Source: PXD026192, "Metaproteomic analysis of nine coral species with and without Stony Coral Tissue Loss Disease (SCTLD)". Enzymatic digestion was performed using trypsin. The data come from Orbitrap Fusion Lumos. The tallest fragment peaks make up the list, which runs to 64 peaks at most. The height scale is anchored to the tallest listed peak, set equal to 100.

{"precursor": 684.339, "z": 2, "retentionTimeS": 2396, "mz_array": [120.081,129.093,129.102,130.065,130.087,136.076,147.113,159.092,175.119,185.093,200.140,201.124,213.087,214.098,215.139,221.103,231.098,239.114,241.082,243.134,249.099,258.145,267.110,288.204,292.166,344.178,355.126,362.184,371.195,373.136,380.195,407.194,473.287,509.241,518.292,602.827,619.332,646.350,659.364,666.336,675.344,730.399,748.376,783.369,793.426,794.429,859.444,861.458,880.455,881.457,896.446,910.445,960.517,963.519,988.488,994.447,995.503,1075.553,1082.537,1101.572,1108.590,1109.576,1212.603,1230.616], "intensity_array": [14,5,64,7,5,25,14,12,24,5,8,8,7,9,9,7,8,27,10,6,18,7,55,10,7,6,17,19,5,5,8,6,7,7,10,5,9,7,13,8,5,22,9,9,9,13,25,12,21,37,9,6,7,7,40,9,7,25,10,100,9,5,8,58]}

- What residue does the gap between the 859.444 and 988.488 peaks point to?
  The gap equals 129.044 and corresponds to glutamate (E), which has a residue mass of 129.043.

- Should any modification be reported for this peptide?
  No, none.

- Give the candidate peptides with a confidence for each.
  HELEEAWANLR, 0.99

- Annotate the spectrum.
  159.09 imm. W; 175.12 y1; 215.14 int EL-CO; 239.11 a2; 243.13 int EL; 249.10 b2-H2O; 267.11 b2; 288.20 y2; 362.18 b3-H2O; 380.20 b3; 473.29 y4; 509.24 b4; 659.36 y5; 730.40 y6; 859.44 y7; 988.49 y8; 1101.57 y9; 1212.60 y10-H2O; 1230.62 y10

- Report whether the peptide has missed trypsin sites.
  No missed sites.

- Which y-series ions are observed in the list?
  y1, y2, y4, y5, y6, y7, y8, y9 and y10.